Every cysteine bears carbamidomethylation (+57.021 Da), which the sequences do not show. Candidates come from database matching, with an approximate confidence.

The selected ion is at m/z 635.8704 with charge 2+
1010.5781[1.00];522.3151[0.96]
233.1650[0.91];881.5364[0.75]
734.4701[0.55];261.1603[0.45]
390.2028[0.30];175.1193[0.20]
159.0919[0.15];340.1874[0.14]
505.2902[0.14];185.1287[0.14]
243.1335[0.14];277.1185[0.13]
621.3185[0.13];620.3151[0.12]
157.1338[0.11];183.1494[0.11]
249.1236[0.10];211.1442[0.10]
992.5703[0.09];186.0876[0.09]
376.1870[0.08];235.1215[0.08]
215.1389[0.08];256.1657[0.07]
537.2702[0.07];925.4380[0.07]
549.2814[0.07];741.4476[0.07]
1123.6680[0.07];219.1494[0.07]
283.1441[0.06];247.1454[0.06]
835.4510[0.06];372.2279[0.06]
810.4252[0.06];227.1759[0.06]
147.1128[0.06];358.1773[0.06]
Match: FLEFVLPHIR, very high
Share of listed intensity explained: 81%; Stretches of unproven order: V5-L6, P7-I9
Fragment ions:
1010.5781[1.00] <y8>;522.3151[0.96] <y4>
233.1650[0.91] <a2>;881.5364[0.75] <y7>
734.4701[0.55] <y6>;261.1603[0.45] <b2>
390.2028[0.30] <b3>;175.1193[0.20] <y1>
159.0919[0.15] <unassigned>;340.1874[0.14] <unassigned>
505.2902[0.14] <y4-NH3>;185.1287[0.14] <unassigned>
243.1335[0.14] <int LE>;277.1185[0.13] <int EF>
621.3185[0.13] <unassigned>;620.3151[0.12] <unassigned>
157.1338[0.11] <unassigned>;183.1494[0.11] <int LP-CO>
249.1236[0.10] <int EF-CO>;211.1442[0.10] <int LP>
992.5703[0.09] <y8-H2O>;186.0876[0.09] <unassigned>
376.1870[0.08] <int EFV>;235.1215[0.08] <int PH>
215.1389[0.08] <int LE-CO>;256.1657[0.07] <unassigned>
537.2702[0.07] <b4>;925.4380[0.07] <unassigned>
549.2814[0.07] <unassigned>;741.4476[0.07] <unassigned>
1123.6680[0.07] <y9>;219.1494[0.07] <int FV-CO>
283.1441[0.06] <unassigned>;247.1454[0.06] <int FV>
835.4510[0.06] <unassigned>;372.2279[0.06] <unassigned>
810.4252[0.06] <unassigned>;227.1759[0.06] <unassigned>
147.1128[0.06] <unassigned>;358.1773[0.06] <int EFV-H2O>

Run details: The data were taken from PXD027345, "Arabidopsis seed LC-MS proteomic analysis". Sample from Arabidopsis thaliana. Experimental condition: strain: Columbia-0; material: germinating seeds; genotype: wild type; extract: total protein, chloroform/methanol precipitation, tryptic digest. Proteins were digested with trypsin. The fragmentation method was HCD, and the measurements were made on Q Exactive HF.